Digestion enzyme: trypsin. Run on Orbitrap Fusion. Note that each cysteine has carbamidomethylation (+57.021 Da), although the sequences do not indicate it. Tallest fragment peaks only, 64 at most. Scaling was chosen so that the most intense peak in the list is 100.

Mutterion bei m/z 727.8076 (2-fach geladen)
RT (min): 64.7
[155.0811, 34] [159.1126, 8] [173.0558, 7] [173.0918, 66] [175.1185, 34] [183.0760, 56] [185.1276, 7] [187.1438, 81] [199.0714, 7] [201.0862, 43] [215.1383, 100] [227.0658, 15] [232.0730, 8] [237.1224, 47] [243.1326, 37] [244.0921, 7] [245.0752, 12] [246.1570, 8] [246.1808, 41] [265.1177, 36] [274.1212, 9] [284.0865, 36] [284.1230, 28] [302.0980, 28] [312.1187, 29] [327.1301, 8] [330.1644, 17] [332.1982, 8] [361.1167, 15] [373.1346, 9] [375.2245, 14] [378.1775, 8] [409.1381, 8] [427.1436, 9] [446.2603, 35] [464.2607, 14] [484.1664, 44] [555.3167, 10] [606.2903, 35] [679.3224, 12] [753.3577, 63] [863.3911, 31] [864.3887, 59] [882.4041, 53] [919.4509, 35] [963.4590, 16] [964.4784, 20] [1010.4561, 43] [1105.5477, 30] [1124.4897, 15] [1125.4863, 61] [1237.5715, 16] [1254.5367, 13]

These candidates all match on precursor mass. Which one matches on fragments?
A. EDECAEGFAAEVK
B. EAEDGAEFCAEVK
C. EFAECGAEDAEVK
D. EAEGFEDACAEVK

Option: B; peptide: EAEDGAEFCAEVK. Looking at matched b and y ions, we get 4 for A, 10 for B, 3 for C and 7 for D.

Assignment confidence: very strong
Peak assignments:
y2 246.1808
y3 375.2245
y4 446.2603
y5 606.2903
y6 753.3577
y7 882.4041
y9 1010.4561
y10 1125.4863
y11 1254.5367
b2 201.0862
y7-18 864.3887
b2-18 183.0760
b3-18 312.1187
b4-18 427.1436
b5-18 484.1664
a2 173.0918
int. DG 173.0558
int. ED-18 227.0658
int. CA 232.0730
int. DGA 244.0921
int. ED 245.0752
int. EDG-18 284.0865
int. EDG 302.0980
int. CAE 361.1167
int. AEDG 373.1346